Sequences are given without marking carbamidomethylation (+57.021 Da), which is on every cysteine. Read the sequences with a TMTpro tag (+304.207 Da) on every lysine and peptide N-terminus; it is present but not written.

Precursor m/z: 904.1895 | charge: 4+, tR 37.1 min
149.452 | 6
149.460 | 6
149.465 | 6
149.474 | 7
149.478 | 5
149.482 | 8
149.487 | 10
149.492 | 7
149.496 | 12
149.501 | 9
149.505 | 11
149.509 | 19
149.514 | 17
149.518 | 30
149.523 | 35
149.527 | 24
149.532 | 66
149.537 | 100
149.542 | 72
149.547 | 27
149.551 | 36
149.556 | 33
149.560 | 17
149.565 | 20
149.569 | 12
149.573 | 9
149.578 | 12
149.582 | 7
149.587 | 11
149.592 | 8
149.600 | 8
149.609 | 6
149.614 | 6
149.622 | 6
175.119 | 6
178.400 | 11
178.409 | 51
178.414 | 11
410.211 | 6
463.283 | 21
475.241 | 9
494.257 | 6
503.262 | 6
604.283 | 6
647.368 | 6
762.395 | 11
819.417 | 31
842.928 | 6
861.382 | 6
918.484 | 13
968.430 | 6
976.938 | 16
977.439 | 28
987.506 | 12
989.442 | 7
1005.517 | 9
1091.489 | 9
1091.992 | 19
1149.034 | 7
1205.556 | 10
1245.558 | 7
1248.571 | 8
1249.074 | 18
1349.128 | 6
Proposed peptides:
- GTPSDGVSLSNLTQPSLTATDQQQQEEHYR + a sodium ion in place of a proton (+21.982 Da) (site open) (probable, 90%)
From protein: Regulation of nuclear pre-mRNA domain-containing protein 2 (RPRD2, Q5VT52)
Protein's organism: Homo sapiens
Peak assignments:
149.452 | 6 "?"
149.460 | 6 "?"
149.465 | 6 "?"
149.474 | 7 "?"
149.478 | 5 "?"
149.482 | 8 "?"
149.487 | 10 "?"
149.492 | 7 "?"
149.496 | 12 "?"
149.501 | 9 "?"
149.505 | 11 "?"
149.509 | 19 "?"
149.514 | 17 "?"
149.518 | 30 "?"
149.523 | 35 "?"
149.527 | 24 "?"
149.532 | 66 "?"
149.537 | 100 "?"
149.542 | 72 "?"
149.547 | 27 "?"
149.551 | 36 "?"
149.556 | 33 "?"
149.560 | 17 "?"
149.565 | 20 "?"
149.569 | 12 "?"
149.573 | 9 "?"
149.578 | 12 "?"
149.582 | 7 "?"
149.587 | 11 "?"
149.592 | 8 "?"
149.600 | 8 "?"
149.609 | 6 "?"
149.614 | 6 "?"
149.622 | 6 "?"
175.119 | 6 "y1"
178.400 | 11 "?"
178.409 | 51 "?"
178.414 | 11 "?"
410.211 | 6 "?"
463.283 | 21 "b2"
475.241 | 9 "y3"
494.257 | 6 "?"
503.262 | 6 "?"
604.283 | 6 "y4"
647.368 | 6 "b4"
762.395 | 11 "b5"
819.417 | 31 "b6"
842.928 | 6 "?"
861.382 | 6 "y6"
918.484 | 13 "b7"
968.430 | 6 "y16-17^2"
976.938 | 16 "y16^2"
977.439 | 28 "y16^2+i"
987.506 | 12 "b8-18"
989.442 | 7 "y7"
1005.517 | 9 "b8"
1091.489 | 9 "y18^2"
1091.992 | 19 "y18^2+i"
1149.034 | 7 "?"
1205.556 | 10 "?"
1245.558 | 7 "y9"
1248.571 | 8 "y21^2"
1249.074 | 18 "y21^2+i"
1349.128 | 6 "?"

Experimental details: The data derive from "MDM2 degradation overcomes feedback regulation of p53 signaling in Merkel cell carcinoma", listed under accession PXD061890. The biological source of the sample is Homo sapiens. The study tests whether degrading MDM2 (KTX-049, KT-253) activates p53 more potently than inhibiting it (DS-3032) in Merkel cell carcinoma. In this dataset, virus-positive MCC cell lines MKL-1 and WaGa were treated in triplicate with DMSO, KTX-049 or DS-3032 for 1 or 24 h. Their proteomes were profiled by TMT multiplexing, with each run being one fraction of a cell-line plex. For digestion, trypsin was used. Spectra were acquired by HCD fragmentation; the instrument was Orbitrap Fusion Lumos.